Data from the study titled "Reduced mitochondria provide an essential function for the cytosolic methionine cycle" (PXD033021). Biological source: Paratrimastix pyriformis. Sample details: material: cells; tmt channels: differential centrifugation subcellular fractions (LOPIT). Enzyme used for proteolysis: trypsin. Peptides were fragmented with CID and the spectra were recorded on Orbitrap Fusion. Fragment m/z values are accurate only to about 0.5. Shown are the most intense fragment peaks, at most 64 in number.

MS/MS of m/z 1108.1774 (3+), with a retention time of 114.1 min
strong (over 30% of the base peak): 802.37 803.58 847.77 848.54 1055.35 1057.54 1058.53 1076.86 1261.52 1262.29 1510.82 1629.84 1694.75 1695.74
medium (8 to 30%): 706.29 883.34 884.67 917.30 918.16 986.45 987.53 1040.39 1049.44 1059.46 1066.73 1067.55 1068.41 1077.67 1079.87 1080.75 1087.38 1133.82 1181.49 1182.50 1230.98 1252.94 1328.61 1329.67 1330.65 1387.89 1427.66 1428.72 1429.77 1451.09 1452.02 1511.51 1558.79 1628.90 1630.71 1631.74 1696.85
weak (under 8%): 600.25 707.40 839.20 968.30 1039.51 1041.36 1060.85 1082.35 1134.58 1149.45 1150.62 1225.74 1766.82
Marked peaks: {"y6": 802.37, "y7": 917.30, "y9": 1181.49, "y10": 1328.61, "y11": 1427.66, "y14": 1694.75, "y14 2+": 847.77, "y18 2+": 1049.44, "y20 2+": 1133.82, "b4": 600.25, "b8": 986.45, "b9": 1057.54, "b11": 1225.74, "b15": 1628.90, "b24 2+": 1329.67, "b9-H2O": 1039.51, "y15 2+ or b17-H2O 2+": 883.34, "y23 2+ or b23 2+": 1261.52, "b8 isotope": 987.53, "b9 isotope": 1058.53, "y11 isotope": 1428.72}
Best hit: [+229.1629]-GLAESDPSAPATC[+57.0215]AAPGIVFTYDHDMDER
Reliability: 0.90
Modified residues: a TMT 6/10/11-plex tag on the N-terminus and carbamidomethylation on C13; Intensity explained: 40%; Bond coverage: 11 of 28; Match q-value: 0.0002; Taxon: Paratrimastix pyriformis; Order not fixed by the main ion series: G1-E4, S5-S8, P10-A11, T12-A15, P16-I18, T21-Y22, D25-R29